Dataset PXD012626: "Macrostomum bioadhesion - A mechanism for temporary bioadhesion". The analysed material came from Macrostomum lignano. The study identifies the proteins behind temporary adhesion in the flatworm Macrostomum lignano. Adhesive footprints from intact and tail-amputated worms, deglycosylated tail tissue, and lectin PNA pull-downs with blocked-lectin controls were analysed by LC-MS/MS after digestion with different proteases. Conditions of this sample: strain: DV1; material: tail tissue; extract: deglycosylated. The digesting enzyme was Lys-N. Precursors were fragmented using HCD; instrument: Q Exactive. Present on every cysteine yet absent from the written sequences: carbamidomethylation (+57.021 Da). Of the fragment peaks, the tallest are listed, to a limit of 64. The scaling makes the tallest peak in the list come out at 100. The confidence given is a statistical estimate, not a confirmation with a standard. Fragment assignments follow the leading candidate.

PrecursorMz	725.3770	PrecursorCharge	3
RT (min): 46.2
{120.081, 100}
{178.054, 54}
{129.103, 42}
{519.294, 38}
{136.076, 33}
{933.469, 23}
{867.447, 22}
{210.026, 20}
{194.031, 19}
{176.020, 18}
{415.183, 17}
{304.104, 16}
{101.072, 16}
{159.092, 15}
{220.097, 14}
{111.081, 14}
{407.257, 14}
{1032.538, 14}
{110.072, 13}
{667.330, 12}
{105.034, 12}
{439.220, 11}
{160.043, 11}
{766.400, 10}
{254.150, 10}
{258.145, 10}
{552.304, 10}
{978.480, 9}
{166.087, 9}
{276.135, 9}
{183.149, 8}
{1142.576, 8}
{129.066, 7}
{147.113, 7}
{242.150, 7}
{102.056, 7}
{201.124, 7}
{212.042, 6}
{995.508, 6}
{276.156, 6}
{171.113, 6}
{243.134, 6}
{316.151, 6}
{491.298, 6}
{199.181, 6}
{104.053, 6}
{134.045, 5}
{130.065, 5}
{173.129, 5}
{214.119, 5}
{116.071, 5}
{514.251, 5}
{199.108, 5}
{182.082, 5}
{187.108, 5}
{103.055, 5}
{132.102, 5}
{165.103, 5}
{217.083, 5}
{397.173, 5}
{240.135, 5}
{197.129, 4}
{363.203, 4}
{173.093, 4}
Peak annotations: 147.113: y1, 276.156: y2, 439.220: y3, 552.304: y4, 667.330: y5, 766.400: y6, 867.447: y7, 995.508: y8, 1142.576: y9, 363.203: b3, 519.294: b5, 933.469: b9, 1032.538: b10, 129.103: y1-H2O, 258.145: y2-H2O, 978.480: y8-NH3, 491.298: a5, 171.113: int(PT-CO), 173.129: int(TV-CO), 197.129: int(VP), 199.108: int(PT), 201.124: int(TV), 217.083: int(TD), 254.150: int(GVP), 276.135: int(FQ), 316.151: int(TDV), 415.183: int(PTTD), 514.251: int(PTTDV), 101.072: imm(Q), 102.056: imm(E), 120.081: imm(F), 136.076: imm(Y)
Top candidate: KAYGVPTTDVFQTVDLYEK [very strong, 99%]
Modifications: none; Elemental formula: C100H152N22O32; Theoretical neutral mass: 2173.0943 Da; Explained intensity: 59%